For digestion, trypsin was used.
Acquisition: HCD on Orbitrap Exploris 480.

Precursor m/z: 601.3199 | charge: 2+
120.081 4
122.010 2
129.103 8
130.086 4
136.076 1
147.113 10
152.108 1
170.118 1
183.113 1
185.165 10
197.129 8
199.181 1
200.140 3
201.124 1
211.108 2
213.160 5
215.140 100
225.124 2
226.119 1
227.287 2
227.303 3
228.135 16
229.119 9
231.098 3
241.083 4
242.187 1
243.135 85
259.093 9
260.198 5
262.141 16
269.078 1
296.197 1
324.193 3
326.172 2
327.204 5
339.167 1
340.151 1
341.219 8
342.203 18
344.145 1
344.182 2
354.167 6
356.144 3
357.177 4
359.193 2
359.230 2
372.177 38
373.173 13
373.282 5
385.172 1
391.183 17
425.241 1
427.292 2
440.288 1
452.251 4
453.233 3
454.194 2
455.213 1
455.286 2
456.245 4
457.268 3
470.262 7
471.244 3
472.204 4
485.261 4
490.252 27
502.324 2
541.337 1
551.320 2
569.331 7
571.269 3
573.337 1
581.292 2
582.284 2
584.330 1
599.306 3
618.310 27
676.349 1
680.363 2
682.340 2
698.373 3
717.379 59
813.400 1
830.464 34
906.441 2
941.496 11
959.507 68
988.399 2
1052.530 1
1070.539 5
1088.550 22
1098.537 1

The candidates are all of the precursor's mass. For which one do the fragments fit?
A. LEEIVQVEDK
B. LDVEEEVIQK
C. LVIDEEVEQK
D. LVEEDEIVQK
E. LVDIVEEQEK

A.

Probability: 99%
Peak identities:
129.103  y(1)-H2O
130.086  y(1)-NH3
147.113  y(1)
185.165  int IV-CO
200.140  int VQ-CO
201.124  int VE-CO
211.108  int VE-H2O
213.160  int IV
215.140  a(2)
225.124  b(2)-H2O
228.135  int VQ
229.119  int VE
231.098  int EE-CO
241.083  int EE-H2O
243.135  b(2)
259.093  int EE
262.141  y(2)
324.193  int EIV-H2O
327.204  int VQV
339.167  int QVE-H2O
341.219  int IVQ
342.203  int EIV
344.145  int VED
344.182  a(3)
354.167  b(3)-H2O
357.177  int QVE
359.193  y(6)++
372.177  b(3)
373.173  y(3)-H2O
391.183  y(3)
440.288  int IVQV
456.245  int VQVE
457.268  a(4)
470.262  int EIVQ
471.244  int EEIV
472.204  int QVED
485.261  b(4)
490.252  y(4)
584.330  b(5)
618.310  y(5)
717.379  y(6)
830.464  y(7)
941.496  y(8)-H2O
959.507  y(8)
1070.539  y(9)-H2O
1088.550  y(9)